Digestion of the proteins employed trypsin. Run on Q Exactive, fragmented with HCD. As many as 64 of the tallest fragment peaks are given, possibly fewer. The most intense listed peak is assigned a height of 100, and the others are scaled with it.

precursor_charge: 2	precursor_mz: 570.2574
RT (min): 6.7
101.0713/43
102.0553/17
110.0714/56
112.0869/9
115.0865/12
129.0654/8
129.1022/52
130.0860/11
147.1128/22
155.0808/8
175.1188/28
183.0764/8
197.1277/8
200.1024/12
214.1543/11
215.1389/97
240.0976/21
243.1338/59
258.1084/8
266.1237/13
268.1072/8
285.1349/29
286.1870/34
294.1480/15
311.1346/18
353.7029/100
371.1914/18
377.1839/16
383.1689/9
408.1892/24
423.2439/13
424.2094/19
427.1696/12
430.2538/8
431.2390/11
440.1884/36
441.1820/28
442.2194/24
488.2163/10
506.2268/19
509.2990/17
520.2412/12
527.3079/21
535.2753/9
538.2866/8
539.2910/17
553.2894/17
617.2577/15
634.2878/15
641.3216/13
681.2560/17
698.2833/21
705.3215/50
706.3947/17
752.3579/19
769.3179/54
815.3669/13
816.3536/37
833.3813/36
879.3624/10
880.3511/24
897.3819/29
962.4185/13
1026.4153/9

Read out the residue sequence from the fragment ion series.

The neutral mass is 1138.500 Da for the 2+ precursor at m/z 570.2574.

Take water plus a proton (19.018) as the start and read the y series from the C-terminus:
y1 147.1128: +128.0950 = K
y2 294.1480: +147.0352 = M(+15.99)
y3 441.1820: +147.0340 = M(+15.99)
y5 698.2833: +257.1013 = perhaps A + W, or C(+57.02) + P, or E + Q (order unknown)
y6 769.3179: +71.0346 = A
y7 897.3819: +128.0640 = Q
y8 1026.4153: +129.0334 = E
From the final y ion to the full peptide (MH+): 113.09 = L/I

b series | from N-terminus | start H+ (1.007):
b2 243.1338: +242.1265 = perhaps E + L/I, or K + N (order unknown)
b3 371.1914: +128.0576 = Q

Reading, N- to C-terminus: LEQA[257.1013]M(ox)M(ox)K (unresolved stretches are given as masses). Mass does not tell L from I, so L stands for either.

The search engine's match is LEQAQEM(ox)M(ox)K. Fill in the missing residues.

QE weighs 257.101, for the gap of 257.1013.
The whole peptide comes to 1138.500 Da, against 1138.500 measured.

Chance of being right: 0.99
Identified fragments: 215.1389 a2, 243.1338 b2, 769.3179 y6, 129.1022 y1-H2O, 705.3215 y6-CH4SO, 101.0713 imm Q, 833.3813 y7-CH4SO, 440.1884 y7-H2O 2+, 897.3819 y7, 441.1820 y3, 880.3511 y7-NH3, 147.1128 y1, 698.2833 y5, 506.2268 y4-CH4SO, 371.1914 b3, 102.0553 imm E, 681.2560 y5-NH3, 377.1839 y3-CH4SO, 294.1480 y2, 634.2878 y5-CH4SO, 962.4185 y8-CH4SO, 130.0860 y1-NH3, 879.3624 y7-H2O, 1026.4153 y8